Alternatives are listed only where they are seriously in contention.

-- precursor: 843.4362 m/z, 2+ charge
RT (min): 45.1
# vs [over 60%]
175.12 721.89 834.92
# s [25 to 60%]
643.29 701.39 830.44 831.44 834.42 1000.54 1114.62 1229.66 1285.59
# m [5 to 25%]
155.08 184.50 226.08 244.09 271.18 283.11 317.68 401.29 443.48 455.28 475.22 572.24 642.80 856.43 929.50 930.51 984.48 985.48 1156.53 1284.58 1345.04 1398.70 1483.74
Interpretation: NEGRDLATQGNEIIR, 65%; or NEGRDLAVEGNEIIR via the M+1 peak, 30%
More than one peptide fits the precursor and some of the fragments.
Measured neutral mass: 1684.858 Da
Ion assignments, assuming the first: y1 175.12; y3 401.29; y6 701.39; y8 930.51; y10 1114.62; y11 1229.66; y13(2+) 721.89; b2 244.09; b5 572.24; b9 985.48; b11 1156.53; b12 1285.59; b12(2+) 643.29; y2-NH3 271.18; b2-H2O 226.08; b3-H2O 283.11; parent-H2O(2+) 834.42; parent-NH3(2+) 834.92

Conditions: Proteins were subjected to digestion with trypsin. The peptide ions were fragmented by HCD; the mass spectrometer was Q Exactive.